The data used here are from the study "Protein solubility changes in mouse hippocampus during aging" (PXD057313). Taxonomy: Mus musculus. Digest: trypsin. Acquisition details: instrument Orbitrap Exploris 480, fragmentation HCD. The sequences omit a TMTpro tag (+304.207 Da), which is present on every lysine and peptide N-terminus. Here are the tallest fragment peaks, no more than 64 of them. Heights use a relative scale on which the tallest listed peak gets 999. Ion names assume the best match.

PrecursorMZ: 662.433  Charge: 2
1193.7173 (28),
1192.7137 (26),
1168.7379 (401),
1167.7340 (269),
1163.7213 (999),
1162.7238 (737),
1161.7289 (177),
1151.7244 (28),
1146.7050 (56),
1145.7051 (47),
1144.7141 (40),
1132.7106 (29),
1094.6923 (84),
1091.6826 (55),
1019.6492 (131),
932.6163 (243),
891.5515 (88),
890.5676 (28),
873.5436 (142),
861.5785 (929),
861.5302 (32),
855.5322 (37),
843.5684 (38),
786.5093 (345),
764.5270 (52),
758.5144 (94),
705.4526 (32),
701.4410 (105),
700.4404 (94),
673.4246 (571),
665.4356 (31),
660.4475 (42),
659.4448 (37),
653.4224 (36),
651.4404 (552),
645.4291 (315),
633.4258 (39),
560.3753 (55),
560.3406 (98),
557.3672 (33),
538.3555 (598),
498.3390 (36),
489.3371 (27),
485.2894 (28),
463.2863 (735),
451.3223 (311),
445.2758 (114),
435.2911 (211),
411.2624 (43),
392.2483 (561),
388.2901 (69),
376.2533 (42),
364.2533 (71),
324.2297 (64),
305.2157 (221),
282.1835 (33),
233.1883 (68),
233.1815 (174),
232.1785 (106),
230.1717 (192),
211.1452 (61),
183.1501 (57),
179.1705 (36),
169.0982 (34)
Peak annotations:
169.0982 int. AP
183.1501 int. PI-CO
211.1452 int. PI
282.1835 int. API
305.2157 whole tag
324.2297 int. PIL
364.2533 a1
392.2483 b1
411.2624 int. PILS
435.2911 a2
445.2758 b2-H2O
451.3223 y1
463.2863 b2
538.3555 y2
560.3406 b3
633.4258 y3-H2O
645.4291 a4
651.4404 y3
653.4224 precursor-H2O²⁺
673.4246 b4
758.5144 a5
764.5270 y4
786.5093 b5
843.5684 y5-H2O
855.5322 b6-H2O
861.5785 y5
873.5436 b6
932.6163 y6
Ranked matches:
1. SAPILSK - 0.90
2. SAPLLSK - 0.05
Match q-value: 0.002